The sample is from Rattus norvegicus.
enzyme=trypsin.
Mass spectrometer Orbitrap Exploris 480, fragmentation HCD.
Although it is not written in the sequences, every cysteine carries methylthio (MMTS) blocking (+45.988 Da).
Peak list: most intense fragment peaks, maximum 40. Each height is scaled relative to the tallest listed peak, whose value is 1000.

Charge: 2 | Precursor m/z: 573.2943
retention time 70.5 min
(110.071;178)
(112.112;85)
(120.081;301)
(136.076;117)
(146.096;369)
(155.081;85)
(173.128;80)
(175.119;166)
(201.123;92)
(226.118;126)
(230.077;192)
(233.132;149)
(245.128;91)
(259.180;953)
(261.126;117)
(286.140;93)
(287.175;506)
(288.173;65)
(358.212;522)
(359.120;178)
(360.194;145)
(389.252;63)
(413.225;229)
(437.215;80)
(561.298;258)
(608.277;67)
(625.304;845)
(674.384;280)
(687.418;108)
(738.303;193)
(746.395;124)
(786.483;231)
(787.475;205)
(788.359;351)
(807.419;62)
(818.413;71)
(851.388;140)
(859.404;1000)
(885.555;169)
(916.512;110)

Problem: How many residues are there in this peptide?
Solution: Number of residues: 10.

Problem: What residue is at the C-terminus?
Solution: R, that is, arginine.

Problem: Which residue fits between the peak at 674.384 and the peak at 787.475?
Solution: The gap amounts to 113.091; the matching residue is leucine or isoleucine (L/I) at residue mass 113.084.

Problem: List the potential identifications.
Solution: NDELLGDLTR (high, 99%)

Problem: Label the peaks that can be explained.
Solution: 175.119 y(1), 230.077 b(2), 359.120 b(3), 389.252 y(3), 561.298 y(5), 674.384 y(6), 787.475 y(7), 916.512 y(8)
Probable second peptide in the scan: M[Oxidation]LVVLLQGTR (2+), giving 261.126 b(2), 360.194 b(3), 687.418 y(6), 786.483 y(7), 885.555 y(8)